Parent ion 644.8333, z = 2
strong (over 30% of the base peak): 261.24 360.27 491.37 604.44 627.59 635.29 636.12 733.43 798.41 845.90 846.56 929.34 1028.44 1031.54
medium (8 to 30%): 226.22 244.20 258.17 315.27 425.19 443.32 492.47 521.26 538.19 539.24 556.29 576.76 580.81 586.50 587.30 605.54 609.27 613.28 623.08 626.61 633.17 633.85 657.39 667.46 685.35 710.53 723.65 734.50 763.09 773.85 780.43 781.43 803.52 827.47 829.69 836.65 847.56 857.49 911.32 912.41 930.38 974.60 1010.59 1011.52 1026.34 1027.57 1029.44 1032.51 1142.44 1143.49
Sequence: AGEGQLEIMVNK
Est. probability: 0.99
Mods: none
Chemical formula: C54H93N15O19S
Calculated mass: 1287.6493 Da
Share of listed intensity explained: 71%
Bond coverage: 10 of 11
Precursor neutral mass: 1287.652 Da
Residues the ladder does not order: A1-G2
Ion assignments: y2-NH3 at 244.20, b3 at 258.17, y2 at 261.24, b4 at 315.27, y3 at 360.27, b5-H2O at 425.19, b5 at 443.32, y4 at 491.37, y4 isotope at 492.47, b6-NH3 at 539.24, b6 at 556.29, y10 2+ at 580.81, y5 at 604.44, y5 isotope at 605.54, precursor-H2O 2+ at 636.12, b7-H2O at 667.46, b7 at 685.35, y6 at 733.43, y6 isotope at 734.50, b8-H2O at 780.43, b8 at 798.41, y7 at 846.56, y7 isotope at 847.56, b9 at 929.34, b9 isotope at 930.38, y8 at 974.60, b10-H2O at 1010.59, b10 at 1028.44, b10 isotope at 1029.44, y9 at 1031.54, y9 isotope at 1032.51, b11 at 1142.44, b11 isotope at 1143.49

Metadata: Taxonomy: Magallana gigas. Recorded for this sample: material: gill mitochondria. Digest: trypsin. Which fragmentation method? CID. Low-resolution MS/MS; allow 0.5 m/z on fragment masses.